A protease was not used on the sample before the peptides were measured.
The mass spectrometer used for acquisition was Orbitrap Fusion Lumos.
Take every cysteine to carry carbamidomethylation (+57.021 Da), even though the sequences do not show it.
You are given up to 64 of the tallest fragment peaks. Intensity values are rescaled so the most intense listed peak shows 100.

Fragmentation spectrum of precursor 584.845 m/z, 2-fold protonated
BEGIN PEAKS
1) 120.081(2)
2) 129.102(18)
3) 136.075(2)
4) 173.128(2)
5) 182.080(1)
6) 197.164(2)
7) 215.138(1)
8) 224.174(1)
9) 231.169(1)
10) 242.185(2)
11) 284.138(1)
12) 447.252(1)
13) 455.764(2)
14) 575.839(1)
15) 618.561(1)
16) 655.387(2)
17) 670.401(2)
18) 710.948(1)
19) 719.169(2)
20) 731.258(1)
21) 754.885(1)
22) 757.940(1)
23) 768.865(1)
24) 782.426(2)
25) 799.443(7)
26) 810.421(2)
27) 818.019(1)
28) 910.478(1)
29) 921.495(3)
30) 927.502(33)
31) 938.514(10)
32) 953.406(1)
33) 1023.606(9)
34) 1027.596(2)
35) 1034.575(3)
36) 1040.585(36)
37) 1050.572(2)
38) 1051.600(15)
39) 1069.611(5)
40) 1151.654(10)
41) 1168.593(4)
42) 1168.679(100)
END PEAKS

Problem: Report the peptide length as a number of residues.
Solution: 9 amino acid residues.

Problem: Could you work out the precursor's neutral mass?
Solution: Neutral mass: 1167.675 Da; formula: (m/z − 1.00728) × 2.

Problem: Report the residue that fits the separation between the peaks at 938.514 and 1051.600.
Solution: Observed 113.086, residue mass 113.084, matched to leucine or isoleucine (L/I).

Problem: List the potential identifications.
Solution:
1) KLQERPWLV, secure

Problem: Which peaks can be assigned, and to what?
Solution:
224.174 b2-H2O
231.169 y2
242.185 b2
284.138 PW internal
575.839 precursor-H2O++
655.387 b5
670.401 y5
799.443 y6
910.478 y7-NH3
921.495 b7-NH3
927.502 y7
938.514 b7
1023.606 a8
1034.575 b8-NH3
1040.585 y8
1051.600 b8
1168.679 precursor

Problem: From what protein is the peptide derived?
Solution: 4'-phosphopantetheine phosphatase (PANK4, Q9NVE7, Homo sapiens), residues 592 to 600.

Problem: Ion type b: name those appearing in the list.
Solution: b2, b5, b7 and b8.

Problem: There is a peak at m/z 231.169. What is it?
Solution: The ion y2 accounts for m/z 231.169: the last 2 residues (LV), charge 1+.

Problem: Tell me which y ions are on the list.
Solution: y2, y5, y6, y7 and y8.